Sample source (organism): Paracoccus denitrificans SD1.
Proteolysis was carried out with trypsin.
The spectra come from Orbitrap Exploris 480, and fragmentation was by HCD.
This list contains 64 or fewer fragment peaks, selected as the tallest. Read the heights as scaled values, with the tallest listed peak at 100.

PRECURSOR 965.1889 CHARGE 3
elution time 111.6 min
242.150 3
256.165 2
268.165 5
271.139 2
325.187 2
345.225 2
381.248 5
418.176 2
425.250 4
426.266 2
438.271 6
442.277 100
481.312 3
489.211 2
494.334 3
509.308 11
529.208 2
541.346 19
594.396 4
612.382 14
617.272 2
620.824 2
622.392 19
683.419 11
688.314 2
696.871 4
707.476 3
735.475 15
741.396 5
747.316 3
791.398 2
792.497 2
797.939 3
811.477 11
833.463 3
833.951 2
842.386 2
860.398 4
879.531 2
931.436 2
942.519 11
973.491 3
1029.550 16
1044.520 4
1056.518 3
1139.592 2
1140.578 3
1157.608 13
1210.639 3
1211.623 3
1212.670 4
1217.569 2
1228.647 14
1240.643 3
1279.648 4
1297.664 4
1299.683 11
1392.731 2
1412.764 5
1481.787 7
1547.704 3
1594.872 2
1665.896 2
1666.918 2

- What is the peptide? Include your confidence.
    AGLPVALIGSSDESLALAAQSMQAAVPGLR (confidence 99%)

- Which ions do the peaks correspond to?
  242.150 is b3, 256.165 is ALA internal, 268.165 is GLP internal, 271.139 is AAQ internal, 325.187 is AVPG internal, 345.225 is y3, 381.248 is LPVA internal, 418.176 is AQSM internal, 425.250 is y4-NH3, 438.271 is b5, 442.277 is y4, 481.312 is a6, 494.334 is PVALI internal, 509.308 is b6, 541.346 is y5, 594.396 is a7, 612.382 is y6, 622.392 is b7, 683.419 is y7, 707.476 is a8, 735.475 is b8, 792.497 is b9, 811.477 is y8, 833.463 is y17-H2O^2, 833.951 is y17-NH3^2, 879.531 is b10, 942.519 is y9, 1029.550 is y10, 1139.592 is y11-H2O, 1140.578 is y11-NH3, 1157.608 is y11, 1210.639 is b13, 1211.623 is y12-NH3, 1228.647 is y12, 1279.648 is b14-H2O, 1297.664 is b14, 1299.683 is y13, 1392.731 is b15-H2O, 1412.764 is y14, 1481.787 is b16, 1594.872 is b17, 1665.896 is b18

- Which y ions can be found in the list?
  y3, y4, y5, y6, y7, y8, y9, y10, y11, y12, y13 and y14.

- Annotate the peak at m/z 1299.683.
  At m/z 1299.683 the ion is y13, which denotes the last 13 residues (AAQSMQAAVPGLR), charge 1+.

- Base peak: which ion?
  The peak at m/z 442.277 is the ion y4, which here means the last 4 residues (PGLR), charge 1+.